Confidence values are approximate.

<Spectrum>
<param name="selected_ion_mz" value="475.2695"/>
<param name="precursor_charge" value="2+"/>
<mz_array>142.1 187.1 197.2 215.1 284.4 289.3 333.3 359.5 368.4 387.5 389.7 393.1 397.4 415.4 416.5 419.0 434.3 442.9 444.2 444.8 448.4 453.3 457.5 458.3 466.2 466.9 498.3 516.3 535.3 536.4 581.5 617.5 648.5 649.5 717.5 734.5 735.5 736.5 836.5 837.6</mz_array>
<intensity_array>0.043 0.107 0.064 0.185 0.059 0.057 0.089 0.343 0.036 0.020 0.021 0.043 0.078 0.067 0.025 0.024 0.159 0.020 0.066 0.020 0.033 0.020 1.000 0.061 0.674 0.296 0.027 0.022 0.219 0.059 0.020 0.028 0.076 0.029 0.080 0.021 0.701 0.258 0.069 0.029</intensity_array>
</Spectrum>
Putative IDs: {"ITSLTTGTR": "high, 99%"}
Mods: none
Monoisotopic mass: 948.5240 Da
Mass error: +0.5 ppm
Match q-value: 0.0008
Neutral mass: 948.524 Da
Residues the ladder does not order: G7-R9
Ions assigned:
| m/z | ion |
|---|---|
| 187.1 | a2 |
| 197.2 | b2-H2O |
| 215.1 | b2 |
| 284.4 | b3-H2O |
| 333.3 | y3 |
| 359.5 | y7-H2O^2+ |
| 368.4 | y7^2+ |
| 397.4 | b4-H2O |
| 415.4 | b4 |
| 416.5 | b4 13C |
| 434.3 | y4 |
| 466.2 | parent-H2O^2+ |
| 498.3 | b5-H2O |
| 516.3 | b5 |
| 535.3 | y5 |
| 536.4 | y5 13C |
| 617.5 | b6 |
| 648.5 | y6 |
| 649.5 | y6 13C |
| 717.5 | y7-H2O |
| 735.5 | y7 |
| 736.5 | y7 13C |
| 836.5 | y8 |
| 837.6 | y8 13C |

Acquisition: Species in the dataset: Bathymodiolus thermophilus and Bathymodiolus azoricus. Cleaved with trypsin. Fragments were measured at unit resolution, so match them within 0.5 m/z.